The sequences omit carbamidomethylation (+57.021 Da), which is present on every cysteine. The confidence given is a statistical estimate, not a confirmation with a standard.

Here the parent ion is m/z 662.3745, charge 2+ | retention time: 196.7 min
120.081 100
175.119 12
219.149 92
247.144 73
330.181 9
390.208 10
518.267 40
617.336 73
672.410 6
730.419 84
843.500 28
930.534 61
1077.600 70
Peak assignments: imm(F) = 120.081, y1 = 175.119, a2 = 219.149, b2 = 247.144, y3 = 390.208, y4 = 518.267, y5 = 617.336, y6 = 730.419, y7 = 843.500, y8 = 930.534, y9 = 1077.600
Peptide matches:
1. VFFSLLVQNTR - 99%
Molecular formula: C62H98N16O16
Monoisotopic mass: 1322.7347 Da
Error: -0.2 ppm
Matched intensity: 98%
Bond coverage: 8 of 10
From protein: Gluconate 2-dehydrogenase gamma subunit (PP_3384, Q88HH4)
Protein positions: 184-194

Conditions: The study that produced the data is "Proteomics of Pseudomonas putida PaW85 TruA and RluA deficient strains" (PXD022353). The sample derives from Pseudomonas putida KT2440. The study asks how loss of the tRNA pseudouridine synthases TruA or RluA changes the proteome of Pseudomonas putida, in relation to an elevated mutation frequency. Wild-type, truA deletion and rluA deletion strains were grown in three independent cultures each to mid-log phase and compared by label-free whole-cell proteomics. Conditions of this sample: strain: PaW85 (KT2440 isogenic); material: whole cells; genotype: rluA deletion; medium: M9 glucose + casamino acids; time: mid-log phase. Digested with trypsin. Spectra were acquired on LTQ Orbitrap XL.